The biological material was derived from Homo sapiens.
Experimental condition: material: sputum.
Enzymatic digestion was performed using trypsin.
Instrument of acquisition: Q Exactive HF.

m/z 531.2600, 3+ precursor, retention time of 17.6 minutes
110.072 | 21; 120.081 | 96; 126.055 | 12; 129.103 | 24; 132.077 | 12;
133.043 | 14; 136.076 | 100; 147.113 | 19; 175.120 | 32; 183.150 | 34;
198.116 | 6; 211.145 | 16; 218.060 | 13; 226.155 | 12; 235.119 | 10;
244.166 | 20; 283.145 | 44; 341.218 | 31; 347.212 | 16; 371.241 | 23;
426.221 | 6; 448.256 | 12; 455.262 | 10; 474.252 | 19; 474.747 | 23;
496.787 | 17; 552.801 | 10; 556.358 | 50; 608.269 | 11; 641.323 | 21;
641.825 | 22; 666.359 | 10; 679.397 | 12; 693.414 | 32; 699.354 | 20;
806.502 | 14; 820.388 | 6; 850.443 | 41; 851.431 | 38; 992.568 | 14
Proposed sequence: FYC(cam)EGELHGKPVR, 0.99
PTMs: carbamidomethylation on C3; Calculated monoisotopic mass: 1590.7613 Da; Backbone bonds with an ion: 7 of 12; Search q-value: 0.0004; Protein match: Lipocalin-1 (LCN1, P31025); Location: 117-129; Precursor neutral mass: 1590.758 Da; Specificity: one end was not made by the enzyme; Stretches of unproven order: F1-Y2, C3-E4, G5-E6, G9-K10, P11-V12
Annotation:
- 110.072: imm H
- 120.081: imm F
- 133.043: imm C(cam)
- 136.076: imm Y
- 175.120: y(1)
- 226.155: internal KP
- 283.145: a(2)
- 347.212: y(6)^2
- 371.241: y(3)
- 496.787: y(9)^2
- 556.358: y(5)
- 641.323: y(11)^2
- 641.825: y(11)^2 iso1
- 693.414: y(6)
- 806.502: y(7)
- 992.568: y(9)